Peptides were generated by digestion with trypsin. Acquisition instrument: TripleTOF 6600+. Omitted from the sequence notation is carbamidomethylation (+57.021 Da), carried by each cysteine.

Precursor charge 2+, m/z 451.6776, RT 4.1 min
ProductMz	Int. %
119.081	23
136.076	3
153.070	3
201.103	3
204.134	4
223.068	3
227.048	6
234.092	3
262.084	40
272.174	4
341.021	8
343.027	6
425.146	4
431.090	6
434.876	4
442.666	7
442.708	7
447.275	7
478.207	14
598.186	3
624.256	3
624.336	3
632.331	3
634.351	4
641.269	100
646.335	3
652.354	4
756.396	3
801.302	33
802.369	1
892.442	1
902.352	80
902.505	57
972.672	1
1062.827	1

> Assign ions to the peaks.
204.134,y2 +GK
478.207,y4 +NC
641.269,y5 +Y
801.302,y6 +C
262.084,b2 +TC
425.146,b3 +Y
234.092,a2
442.666,p-H2O++
902.352,p
136.076,immonium Y

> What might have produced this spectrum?
TCYNCGK, fairly high

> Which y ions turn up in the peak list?
y2, y4, y5 and y6.